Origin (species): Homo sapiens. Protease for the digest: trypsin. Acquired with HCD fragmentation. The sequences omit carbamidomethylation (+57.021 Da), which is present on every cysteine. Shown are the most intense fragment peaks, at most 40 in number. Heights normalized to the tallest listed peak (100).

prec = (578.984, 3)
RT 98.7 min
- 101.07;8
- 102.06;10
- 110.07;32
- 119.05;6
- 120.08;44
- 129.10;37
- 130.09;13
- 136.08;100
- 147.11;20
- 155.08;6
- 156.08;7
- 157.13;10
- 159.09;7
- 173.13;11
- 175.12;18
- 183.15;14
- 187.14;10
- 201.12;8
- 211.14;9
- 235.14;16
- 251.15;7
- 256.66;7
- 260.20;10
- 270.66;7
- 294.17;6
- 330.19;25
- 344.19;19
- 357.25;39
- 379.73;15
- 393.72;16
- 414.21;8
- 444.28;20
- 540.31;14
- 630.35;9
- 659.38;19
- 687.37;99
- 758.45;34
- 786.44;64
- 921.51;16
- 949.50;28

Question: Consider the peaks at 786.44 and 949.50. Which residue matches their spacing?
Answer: Between the peaks lies a gap of 163.06, matching tyrosine (Y), for which the residue mass is 163.06.

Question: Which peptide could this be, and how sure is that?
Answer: HRVFFVYVGGESPLK
Reliability: 98%
Alternative assignments: n/a

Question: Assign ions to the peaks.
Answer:
136.08: Imm-Y
687.37: b5
786.44: b6
120.08: Imm-F
357.25: y3
129.10: y1-H2O
758.45: a6
110.07: Imm-H
949.50: b7
444.28: y4
147.11: y1
659.38: a5
344.19: b5++
921.51: a7
393.72: b6++
540.31: b4
183.15: int. PL-CO
130.09: y1-NH3
260.20: y2
102.06: Imm-E
211.14: int. PL
630.35: y6
270.66: b4++
294.17: b2

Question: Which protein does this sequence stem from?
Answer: Protein disulfide-isomerase TMX3 (TMX3, Q96JJ7), residues 150 to 164.

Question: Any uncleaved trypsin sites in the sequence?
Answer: The enzyme failed to cut after R2, giving a count of 1.

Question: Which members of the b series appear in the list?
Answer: b2, b4, b5, b6 and b7.